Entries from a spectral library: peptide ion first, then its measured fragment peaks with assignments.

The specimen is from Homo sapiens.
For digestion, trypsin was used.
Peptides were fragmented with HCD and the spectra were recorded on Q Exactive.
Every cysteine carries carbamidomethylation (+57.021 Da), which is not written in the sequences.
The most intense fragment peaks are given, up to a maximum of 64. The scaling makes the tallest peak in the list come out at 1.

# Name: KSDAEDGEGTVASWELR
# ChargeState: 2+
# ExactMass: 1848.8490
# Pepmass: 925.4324
# mass	int	label
110.071	0.37
112.087	0.09	immonium R-NH3
115.086	0.09
116.070	0.10
119.081	0.09
120.080	0.17
129.065	0.09
129.102	1.00
130.086	0.11
147.113	0.12
155.081	0.13
158.092	0.17	y1-NH3+
159.092	0.12	immonium W
171.112	0.12
175.119	0.67	y1+
185.092	0.10
187.071	0.13
198.087	0.15
199.107	0.10	b2-NH3+
216.098	0.21
225.827	0.24
240.134	0.17	internal GTV-H2O
245.077	0.09
258.145	0.12	internal GTV
269.161	0.14
288.203	0.27	y2+
297.155	0.12
315.202	0.13
331.159	0.11	b3+
403.212	0.44
404.210	0.10
646.268	0.20	b6+
672.312	0.20
690.355	0.12	y5+
761.398	0.20	y6+
773.852	0.20
860.433	0.23
893.923	0.58
894.909	0.11
907.433	0.14
916.425	0.23	precursor-H2O++
916.923	0.34	precursor-NH3++
920.076	0.13
920.423	0.10
927.146	0.34
1018.536	0.32	y9+
1031.473	0.13
1081.948	0.13
1082.464	0.14
1107.560	0.09
1118.495	0.10
1138.502	0.10
1147.580	0.09	y10+
1196.022	0.13
1204.595	0.45	y11+
1231.520	0.13
1232.044	0.24
1319.622	0.23	y12+
1362.591	0.14
1448.664	0.12	y13+
1519.686	0.12	y14+
1546.685	0.14
1634.722	0.09	y15+
1721.756	0.15	y16+
Certainty: very strong, 99%

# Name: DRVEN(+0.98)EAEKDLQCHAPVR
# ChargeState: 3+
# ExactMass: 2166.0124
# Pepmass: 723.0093
# mass	int	label
110.071	0.53	immonium H
112.087	0.08	immonium R-NH3
115.087	0.07
129.102	1.00
130.086	0.13
136.075	0.10
147.113	0.19
158.092	0.08	y1-NH3+
169.133	0.12	internal PV-CO
175.119	0.56	y1+
195.076	0.11
197.128	0.09	internal PV
201.123	0.11
209.102	0.11	internal HA
213.086	0.25
225.835	0.14
240.134	0.14
255.109	0.26	b2-NH3+
272.136	0.15	b2+
294.147	0.07
298.097	0.12	internal CH
354.216	0.13	y3-NH3+
371.241	0.34	y3+
426.244	0.16
442.276	0.34	y4+
490.756	0.13	y8++
500.246	0.29	b4+
518.254	0.17
579.334	0.27	y5+
585.257	0.12	b10-H2O++
594.261	0.17	b10++
615.272	0.66	b5+
650.805	0.07	b11++
659.330	0.29
660.341	0.07
669.828	0.14
670.331	0.17
680.394	0.08
684.668	0.16	y17+++
712.357	0.08	y12++
717.017	0.13
717.334	0.21	precursor-NH3+++
718.013	0.17
724.703	0.51
725.068	0.17
739.364	0.32	y6+
744.308	0.25	b6+
776.880	0.11	y13++
815.355	0.11	b7+
834.399	0.07	y14++
867.425	0.27	y7+
884.448	0.07
899.401	0.09
916.401	0.11	a8+
944.393	0.22	b8+
948.453	0.08	y16++
961.422	0.07
980.504	0.15	y8+
989.501	0.10
1072.490	0.08	b9+
1095.534	0.18	y9+
1126.579	0.08
1127.572	0.08
1187.519	0.09	b10+
Certainty: very strong, 99%